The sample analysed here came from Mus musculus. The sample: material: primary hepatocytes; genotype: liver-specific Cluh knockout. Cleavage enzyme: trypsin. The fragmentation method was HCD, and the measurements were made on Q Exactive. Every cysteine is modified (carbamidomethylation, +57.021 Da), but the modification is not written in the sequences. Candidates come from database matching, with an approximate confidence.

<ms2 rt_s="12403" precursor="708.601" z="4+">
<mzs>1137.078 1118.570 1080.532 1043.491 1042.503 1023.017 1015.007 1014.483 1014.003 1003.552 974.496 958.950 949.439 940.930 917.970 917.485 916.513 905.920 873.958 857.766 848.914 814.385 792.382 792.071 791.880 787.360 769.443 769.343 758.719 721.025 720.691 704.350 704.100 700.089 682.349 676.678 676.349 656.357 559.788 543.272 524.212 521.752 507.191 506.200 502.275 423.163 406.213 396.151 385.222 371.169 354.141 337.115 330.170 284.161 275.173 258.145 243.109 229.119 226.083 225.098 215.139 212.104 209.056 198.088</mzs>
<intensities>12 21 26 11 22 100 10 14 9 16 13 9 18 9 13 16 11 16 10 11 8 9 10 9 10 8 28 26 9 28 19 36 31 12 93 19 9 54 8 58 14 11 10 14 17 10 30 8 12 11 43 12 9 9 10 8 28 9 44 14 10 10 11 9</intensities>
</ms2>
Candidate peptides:
#1 QNQSTLDPNSPRDFIDSFLIHMQK	99%
Modifications: none
Molecular formula: C123H191N35O40S
Matched intensity: 74%
Cleavages seen: 16 of 23
Residues the ladder does not order: Q1-N2, N9-S10, P11-I15, Q23-K24
Peak labels:
| m/z | ion |
|---|---|
| 275.17 | y2 |
| 406.21 | y3 |
| 543.27 | y4 |
| 656.36 | y5 |
| 769.44 | y6 |
| 385.22 | y6^2+ |
| 916.51 | y7 |
| 1003.55 | y8 |
| 502.28 | y8^2+ |
| 1118.57 | y9 |
| 559.79 | y9^2+ |
| 873.96 | y14^2+ |
| 974.50 | y16^2+ |
| 1023.02 | y17^2+ |
| 682.35 | y17^3+ |
| 1080.53 | y18^2+ |
| 720.69 | y18^3+ |
| 1137.08 | y19^2+ |
| 792.07 | y20^3+ |
| 243.11 | b2 |
| 371.17 | b3 |
| 787.36 | b7 |
| 258.15 | y2-NH3 |
| 225.10 | b2-H2O |
| 226.08 | b2-NH3 |
| 354.14 | b3-NH3 |
| 769.34 | b7-H2O |
| 905.92 | b16-H2O^2+ |
| 949.44 | b17-H2O^2+ |
| 704.10 | p-H2O^4+ |
| 704.35 | p-NH3^4+ |
| 212.10 | int PN |
| 215.14 | int TL |
| 229.12 | int LD |
| 330.17 | int TLD |
| 721.03 | y18^3+ isotope |